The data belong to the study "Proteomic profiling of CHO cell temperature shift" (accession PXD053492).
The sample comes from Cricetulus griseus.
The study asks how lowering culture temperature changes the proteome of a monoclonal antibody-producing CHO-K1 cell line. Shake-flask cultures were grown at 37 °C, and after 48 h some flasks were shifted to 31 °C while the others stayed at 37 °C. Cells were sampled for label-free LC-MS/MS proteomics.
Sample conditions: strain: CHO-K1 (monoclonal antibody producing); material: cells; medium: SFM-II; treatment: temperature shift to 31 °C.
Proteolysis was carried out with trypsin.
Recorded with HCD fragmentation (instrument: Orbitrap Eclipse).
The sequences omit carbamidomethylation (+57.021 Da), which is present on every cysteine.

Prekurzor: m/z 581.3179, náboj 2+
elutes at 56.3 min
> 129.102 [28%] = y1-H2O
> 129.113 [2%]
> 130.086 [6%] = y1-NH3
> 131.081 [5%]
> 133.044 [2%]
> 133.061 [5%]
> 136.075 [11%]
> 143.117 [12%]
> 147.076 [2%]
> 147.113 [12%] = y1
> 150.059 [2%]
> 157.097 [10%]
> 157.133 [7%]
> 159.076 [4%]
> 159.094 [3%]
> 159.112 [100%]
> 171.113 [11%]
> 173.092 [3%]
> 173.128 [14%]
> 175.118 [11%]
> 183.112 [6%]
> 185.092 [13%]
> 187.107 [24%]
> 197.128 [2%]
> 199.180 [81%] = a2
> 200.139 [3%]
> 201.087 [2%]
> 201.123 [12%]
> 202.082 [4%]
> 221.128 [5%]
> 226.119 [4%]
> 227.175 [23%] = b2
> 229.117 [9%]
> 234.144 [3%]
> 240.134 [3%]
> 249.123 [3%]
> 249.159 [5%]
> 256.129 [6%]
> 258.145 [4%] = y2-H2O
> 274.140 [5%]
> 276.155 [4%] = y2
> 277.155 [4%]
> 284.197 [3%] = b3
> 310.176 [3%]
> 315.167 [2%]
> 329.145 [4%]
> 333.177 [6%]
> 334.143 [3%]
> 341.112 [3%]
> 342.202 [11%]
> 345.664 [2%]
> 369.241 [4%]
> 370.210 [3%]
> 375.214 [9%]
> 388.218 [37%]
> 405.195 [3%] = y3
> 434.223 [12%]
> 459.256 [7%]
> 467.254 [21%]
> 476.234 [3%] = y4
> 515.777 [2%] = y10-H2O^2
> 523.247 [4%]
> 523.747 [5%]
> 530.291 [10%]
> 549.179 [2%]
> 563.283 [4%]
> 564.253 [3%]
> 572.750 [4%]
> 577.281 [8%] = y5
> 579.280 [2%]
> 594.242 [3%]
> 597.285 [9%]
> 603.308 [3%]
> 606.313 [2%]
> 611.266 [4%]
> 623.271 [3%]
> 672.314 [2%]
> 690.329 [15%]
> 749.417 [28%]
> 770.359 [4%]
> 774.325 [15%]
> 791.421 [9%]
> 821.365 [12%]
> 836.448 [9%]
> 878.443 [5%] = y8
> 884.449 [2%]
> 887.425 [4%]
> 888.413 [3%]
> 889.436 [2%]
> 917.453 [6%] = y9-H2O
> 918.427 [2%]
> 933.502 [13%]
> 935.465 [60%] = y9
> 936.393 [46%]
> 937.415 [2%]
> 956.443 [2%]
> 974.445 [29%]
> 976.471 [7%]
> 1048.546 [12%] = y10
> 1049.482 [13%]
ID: LLGSTLTAEEK (prob. 99%)
Calculated mass: 1160.6289 Da; Error: -6.6 ppm; Explained intensity: 26%; Bonds covered: 8 of 10; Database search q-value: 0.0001; Taxon: Cricetulus griseus; Observed mass: 1160.621 Da
Likely interfering peptide: ILDMCAAPGSK [z=2] - 234.144: y2, 342.202: b3, 388.218: y4, 459.256: y5, 530.291: y6, 821.365: y8, 936.393: y9